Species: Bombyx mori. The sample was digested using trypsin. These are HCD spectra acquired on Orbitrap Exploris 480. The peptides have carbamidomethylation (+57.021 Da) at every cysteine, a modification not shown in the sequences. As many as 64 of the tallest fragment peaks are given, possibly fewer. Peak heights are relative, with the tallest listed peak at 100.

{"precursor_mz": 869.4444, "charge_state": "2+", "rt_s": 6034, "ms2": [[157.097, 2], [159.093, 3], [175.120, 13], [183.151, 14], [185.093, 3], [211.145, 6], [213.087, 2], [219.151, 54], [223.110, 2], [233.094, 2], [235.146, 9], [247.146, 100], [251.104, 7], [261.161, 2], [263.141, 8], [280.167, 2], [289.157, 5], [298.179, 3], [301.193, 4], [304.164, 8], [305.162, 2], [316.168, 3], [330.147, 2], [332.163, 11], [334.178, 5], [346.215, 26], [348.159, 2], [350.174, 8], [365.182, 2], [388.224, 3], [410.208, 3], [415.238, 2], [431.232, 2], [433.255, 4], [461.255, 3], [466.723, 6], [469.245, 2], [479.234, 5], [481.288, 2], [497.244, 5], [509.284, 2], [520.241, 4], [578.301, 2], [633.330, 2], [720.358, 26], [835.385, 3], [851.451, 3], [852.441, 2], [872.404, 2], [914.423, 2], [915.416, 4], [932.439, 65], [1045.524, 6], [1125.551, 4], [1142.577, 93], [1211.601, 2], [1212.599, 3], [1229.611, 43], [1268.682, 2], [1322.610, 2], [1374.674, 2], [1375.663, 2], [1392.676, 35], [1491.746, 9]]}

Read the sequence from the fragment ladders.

Precursor m/z 869.4444 at 2+ works out to 1736.874 Da neutral mass.

We read the y series from the C-terminus, starting from water plus a proton (19.018):
y1 175.120: +156.102 = R
y2 304.164: +129.044 = E
y4 520.241: +216.077 = possibly D + T, or E + S (order not shown)
y5 633.330: +113.089 = L/I
y6 720.358: +87.028 = S
y7 835.385: +115.027 = D
y8 932.439: +97.054 = P
y9 1045.524: +113.085 = L/I
y10 1142.577: +97.053 = P
y11 1229.611: +87.034 = S
y12 1392.676: +163.065 = Y
y13 1491.746: +99.070 = V
What remains between the final y ion and the whole peptide (MH+)? 246.14 = possibly F + V (order not shown)

b ladder from the N-terminus, baseline proton = 1.007:
b2 247.146: +246.139 = possibly F + V (order not shown)
b3 346.215: +99.069 = V
b4 509.284: +163.069 = Y

From these steps alone: <246.139>VYSPLPDSL<216.077>ER. Each L may be isoleucine.

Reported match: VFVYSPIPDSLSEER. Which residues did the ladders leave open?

VF weighs 246.137, for the gap of 246.139.
SE weighs 216.075, for the gap of 216.077.
Whole peptide: calculated 1736.862 Da, measured 1736.874.

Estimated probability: 0.99
Peaks accounted for: 157.097 (internal-SP-CO) | 175.120 (y1) | 183.151 (internal-PI-CO) | 185.093 (internal-SP) | 211.145 (internal-PI) | 213.087 (internal-PD) | 219.151 (a2) | 223.110 (internal-YS-CO) | 233.094 (internal-YS-H2O) | 235.146 (internal-VY-CO) | 247.146 (b2) | 251.104 (internal-YS) | 263.141 (internal-VY) | 280.167 (internal-SPI-H2O) | 298.179 (internal-SPI) | 304.164 (y2) | 330.147 (internal-YSP-H2O) | 332.163 (internal-VYS-H2O) | 346.215 (b3) | 348.159 (internal-YSP) | 350.174 (internal-VYS) | 410.208 (internal-FVY) | 466.723 (y8^2) | 481.288 (a4) | 497.244 (internal-FVYS) | 509.284 (b4) | 520.241 (y4) | 578.301 (b5-H2O) | 633.330 (y5) | 720.358 (y6) | 835.385 (y7) | 914.423 (y8-H2O) | 915.416 (y8-NH3) | 932.439 (y8) | 1045.524 (y9) | 1125.551 (y10-NH3) | 1142.577 (y10) | 1211.601 (y11-H2O) | 1212.599 (y11-H2O M+1) | 1229.611 (y11) | 1374.674 (y12-H2O) | 1392.676 (y12) | 1491.746 (y13)